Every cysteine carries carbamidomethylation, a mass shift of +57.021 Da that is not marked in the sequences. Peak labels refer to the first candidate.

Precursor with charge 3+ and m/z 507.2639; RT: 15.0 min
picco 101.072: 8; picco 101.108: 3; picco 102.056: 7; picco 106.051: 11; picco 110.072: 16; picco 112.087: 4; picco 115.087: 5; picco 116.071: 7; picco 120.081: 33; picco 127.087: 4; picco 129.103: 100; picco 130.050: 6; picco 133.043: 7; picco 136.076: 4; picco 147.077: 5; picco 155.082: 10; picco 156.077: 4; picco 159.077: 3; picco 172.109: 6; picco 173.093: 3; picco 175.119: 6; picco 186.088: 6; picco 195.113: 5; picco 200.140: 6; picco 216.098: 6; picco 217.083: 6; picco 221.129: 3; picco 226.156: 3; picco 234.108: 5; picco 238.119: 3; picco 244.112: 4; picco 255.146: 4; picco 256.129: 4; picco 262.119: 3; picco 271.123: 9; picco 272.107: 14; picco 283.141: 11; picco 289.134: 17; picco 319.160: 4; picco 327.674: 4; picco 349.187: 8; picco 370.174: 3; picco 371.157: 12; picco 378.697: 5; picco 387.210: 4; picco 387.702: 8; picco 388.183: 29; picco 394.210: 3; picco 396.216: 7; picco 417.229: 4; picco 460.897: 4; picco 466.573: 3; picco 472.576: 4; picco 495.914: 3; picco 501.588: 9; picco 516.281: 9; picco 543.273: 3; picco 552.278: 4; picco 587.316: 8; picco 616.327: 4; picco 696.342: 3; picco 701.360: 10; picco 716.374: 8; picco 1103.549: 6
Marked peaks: 106.05 y1 | 234.11 y2 | 388.18 y4 | 516.28 y5 | 587.32 y6 | 701.36 y7 | 1103.55 y11 | 552.28 y11^2 | 616.33 y12^2 | 696.34 y13^2 | 289.13 b2 | 417.23 b3 | 216.10 y2-H2O | 217.08 y2-NH3 | 370.17 y4-H2O | 371.16 y4-NH3 | 543.27 y11-H2O^2 | 271.12 b2-H2O | 272.11 b2-NH3 | 327.67 b6-H2O^2 | 101.11 a1 | 501.59 parent-NH3^3 | 238.12 internal PGT-H2O | 256.13 internal PGT | 283.14 internal PGQ | 101.07 immonium Q | 120.08 immonium F | 133.04 immonium C(cam)
First choice: KCKPGTFNAKPGQS
How sure: 99%
Alternatives: nothing close
Modified residues: only the fixed ones | Calculated monoisotopic mass: 1518.7613 Da | Precursor mass error: +5.6 ppm | Explained intensity: 46% | Backbone bonds with an ion: 9 of 13 | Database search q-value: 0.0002 | Measured neutral mass: 1518.770 Da | Order not fixed by the main ion series: P4-F7, P11-G12

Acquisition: Source organism: Macrostomum lignano. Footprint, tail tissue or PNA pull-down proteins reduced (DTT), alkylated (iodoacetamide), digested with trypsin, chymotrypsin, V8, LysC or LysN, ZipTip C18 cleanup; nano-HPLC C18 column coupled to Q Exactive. Conditions of this sample: strain: DV1; material: tail tissue; extract: deglycosylated. Digestion of the proteins employed Lys-N. The spectra come from Q Exactive, and fragmentation was by HCD.